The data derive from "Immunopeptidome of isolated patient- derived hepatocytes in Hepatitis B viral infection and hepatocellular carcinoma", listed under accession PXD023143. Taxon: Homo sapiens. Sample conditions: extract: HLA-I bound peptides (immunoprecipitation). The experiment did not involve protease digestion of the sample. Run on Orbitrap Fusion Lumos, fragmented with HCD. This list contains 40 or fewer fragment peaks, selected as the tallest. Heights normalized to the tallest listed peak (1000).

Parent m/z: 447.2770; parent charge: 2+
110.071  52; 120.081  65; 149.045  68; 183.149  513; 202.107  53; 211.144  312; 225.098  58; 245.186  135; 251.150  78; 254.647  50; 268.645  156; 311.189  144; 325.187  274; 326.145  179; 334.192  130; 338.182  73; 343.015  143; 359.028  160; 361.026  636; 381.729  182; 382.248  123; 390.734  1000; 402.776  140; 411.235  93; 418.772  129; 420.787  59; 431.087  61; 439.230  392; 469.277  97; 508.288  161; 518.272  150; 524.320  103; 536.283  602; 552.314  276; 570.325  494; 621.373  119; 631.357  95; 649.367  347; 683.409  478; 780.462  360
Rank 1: LPLTSHIL (high, 99%)
Mods: none | Chemical formula: C42H72N10O11 | Calculated monoisotopic mass: 892.5382 Da | Share of listed intensity explained: 71% | Cleavages seen: 7 of 7 | Measured neutral mass: 892.539 Da
Explained peaks:
  245.186 y2
  382.248 y3
  469.277 y4
  570.325 y5
  683.409 y6
  780.462 y7
  390.734 y7++
  211.144 b2
  649.367 b6
  325.187 b6++
  381.729 b7++
  552.314 y5-H2O
  631.357 b6-H2O
  183.149 a2
  621.373 a6
  225.098 internal SH
  251.150 internal HI
  326.145 internal TSH
  338.182 internal SHI
  439.230 internal LTSH
  536.283 internal PLTSH
  110.071 imm(H)